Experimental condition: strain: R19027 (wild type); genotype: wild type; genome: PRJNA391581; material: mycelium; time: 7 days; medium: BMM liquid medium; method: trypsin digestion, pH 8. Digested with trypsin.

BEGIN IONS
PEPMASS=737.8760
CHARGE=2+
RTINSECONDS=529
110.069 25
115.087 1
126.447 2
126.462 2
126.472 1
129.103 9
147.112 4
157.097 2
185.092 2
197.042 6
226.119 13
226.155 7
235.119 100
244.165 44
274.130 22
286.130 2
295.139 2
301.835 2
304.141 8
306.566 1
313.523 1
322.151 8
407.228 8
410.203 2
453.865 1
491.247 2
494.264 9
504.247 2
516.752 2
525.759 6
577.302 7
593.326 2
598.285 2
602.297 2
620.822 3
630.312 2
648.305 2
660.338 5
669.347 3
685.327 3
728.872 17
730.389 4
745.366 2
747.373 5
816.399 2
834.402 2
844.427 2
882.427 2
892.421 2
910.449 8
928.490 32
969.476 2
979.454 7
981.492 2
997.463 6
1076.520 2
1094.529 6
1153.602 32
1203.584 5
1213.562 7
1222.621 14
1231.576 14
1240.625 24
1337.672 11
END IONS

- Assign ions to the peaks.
  y1 +K (147.11), y2 +P (244.17), y3 +Y (407.23), y4 +S (494.26), y5 +V (593.33), y6 +H (730.39), y8 +PT (928.49), y10 +PQ (1153.60), y10++ (577.30), y11 +S (1240.63), y11++ (620.82), y12 +P (1337.67), y12++ (669.35), b2 +HP (235.12), b3 +S (322.15), b7 (745.37), b8 +H (882.43), b9 +V (981.49), b9++ (491.25), b11 +SY (1231.58), y1-H2O (129.10), y2-H2O (226.16), y11-H2O (1222.62), y12-H2O++ (660.34), b3-H2O (304.14), b10-H2O++ (525.76), b11-H2O (1213.56), a11 (1203.58), prec-H2O++ (728.87), int. PS-CO (157.10), int. PS (185.09), int. PQ (226.12), int. PSPQ (410.20), int. PTHVSY (685.33), imm H (110.07)

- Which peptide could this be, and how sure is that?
  HPSPQPTHVSYPK (confidence 99%)

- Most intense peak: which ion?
  Peak m/z 235.119 -> b2: the first 2 residues (HP), charge 1+.

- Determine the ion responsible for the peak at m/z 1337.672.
  m/z 1337.672 represents y12, namely the last 12 residues (PSPQPTHVSYPK), charge 1+.

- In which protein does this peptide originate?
  NAD-specific glutamate dehydrogenase (SMACR_01896, A0A8S8ZTD9), residues 66 to 78.

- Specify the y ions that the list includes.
  y1, y2, y3, y4, y5, y6, y8, y10, y11 and y12.